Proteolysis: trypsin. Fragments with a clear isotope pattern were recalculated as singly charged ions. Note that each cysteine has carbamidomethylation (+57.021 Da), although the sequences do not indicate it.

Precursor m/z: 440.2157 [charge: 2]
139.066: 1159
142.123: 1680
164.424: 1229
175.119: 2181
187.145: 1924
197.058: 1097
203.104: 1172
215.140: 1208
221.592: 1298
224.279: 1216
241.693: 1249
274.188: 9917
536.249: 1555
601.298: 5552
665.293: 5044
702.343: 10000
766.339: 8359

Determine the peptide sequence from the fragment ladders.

The precursor ion (m/z 440.2157, charge 2+) has a neutral mass of 878.417 Da.

y series | from C-terminus | start H2O + H+ (19.018):
y1 175.119: +156.101 = R
y2 274.188: +99.069 = V
y4 536.249: +262.061 = perhaps D + M(+15.99), or M + M (order unknown)
y5 665.293: +129.044 = E
y6 766.339: +101.046 = T
Gap between the last y ion and the whole peptide (MH+): 113.09 = L/I

What the steps support is LTE[262.061]VR; they leave the rest open. Leu and Ile weigh the same, so both are written L.

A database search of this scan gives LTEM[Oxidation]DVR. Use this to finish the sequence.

262.061 Da is M[Oxidation]D, whose residues add up to 262.062.
Calculated mass 878.417 Da; observed 878.417 Da.

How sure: almost certain
Fragment assignments: y1 175.119, a2 187.145, b2 215.140, y2 274.188, y4 536.249, y5-CH4SO 601.298, y5 665.293, y6-CH4SO 702.343, y6 766.339